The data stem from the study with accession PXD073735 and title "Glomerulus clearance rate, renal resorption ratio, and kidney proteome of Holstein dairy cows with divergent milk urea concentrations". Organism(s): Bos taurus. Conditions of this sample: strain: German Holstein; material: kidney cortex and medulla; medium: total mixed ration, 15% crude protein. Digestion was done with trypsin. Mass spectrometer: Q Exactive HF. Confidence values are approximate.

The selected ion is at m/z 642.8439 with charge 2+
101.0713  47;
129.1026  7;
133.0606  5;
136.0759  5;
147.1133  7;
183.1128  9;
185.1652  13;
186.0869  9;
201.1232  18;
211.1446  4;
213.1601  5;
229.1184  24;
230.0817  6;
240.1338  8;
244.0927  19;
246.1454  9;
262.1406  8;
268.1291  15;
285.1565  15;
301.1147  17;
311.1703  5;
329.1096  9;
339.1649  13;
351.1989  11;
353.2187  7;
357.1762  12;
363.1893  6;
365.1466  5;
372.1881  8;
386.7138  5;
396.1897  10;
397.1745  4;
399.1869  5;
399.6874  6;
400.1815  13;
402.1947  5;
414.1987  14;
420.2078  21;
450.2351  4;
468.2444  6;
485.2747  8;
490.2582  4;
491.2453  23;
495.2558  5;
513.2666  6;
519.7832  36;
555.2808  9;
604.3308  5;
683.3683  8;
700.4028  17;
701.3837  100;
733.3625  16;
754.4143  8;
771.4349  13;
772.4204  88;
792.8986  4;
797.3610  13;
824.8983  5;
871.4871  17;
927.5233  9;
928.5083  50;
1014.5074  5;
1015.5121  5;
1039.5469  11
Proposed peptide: LDQGVAPLAGTN(deam)K
Certainty: 0.99
PTMs: deamidation on N12 | Monoisotopic mass: 1283.6721 Da | Mass error: +0.9 ppm | Explained intensity: 76% | Backbone bonds with an ion: 11 of 12 | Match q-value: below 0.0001 | Protein match: Fructose-bisphosphate aldolase B (ALDOB, Q3T0S5) | Location: 109-121 | Species: Bos taurus | Stretches of unproven order: L1-D2
Annotation: 147.1133 y(1) +K; 262.1406 y(2) +N(deam); 363.1893 y(3) +T; 420.2078 y(4) +G; 491.2453 y(5) +A; 604.3308 y(6) +L; 701.3837 y(7) +P; 351.1989 y(7)²⁺; 772.4204 y(8) +A; 386.7138 y(8)²⁺; 871.4871 y(9) +V; 928.5083 y(10) +G; 229.1184 b(2) +LD; 357.1762 b(3) +Q; 414.1987 b(4) +G; 513.2666 b(5) +V; 129.1026 y(1)-H2O; 402.1947 y(4)-H2O; 683.3683 y(7)-H2O; 754.4143 y(8)-H2O; 1039.5469 y(11)-NH3; 519.7832 y(11)-H2O²⁺; 339.1649 b(3)-H2O; 396.1897 b(4)-H2O; 397.1745 b(4)-NH3; 495.2558 b(5)-H2O; 201.1232 a(2); 485.2747 a(5); 186.0869 internal-QG; 211.1446 internal-PL; 244.0927 internal-DQ; 285.1565 internal-QGV; 301.1147 internal-DQG; 353.2187 internal-APLA; 400.1815 internal-DQGV; 555.2808 internal-PLAGTN(deam); 101.0713 Q immonium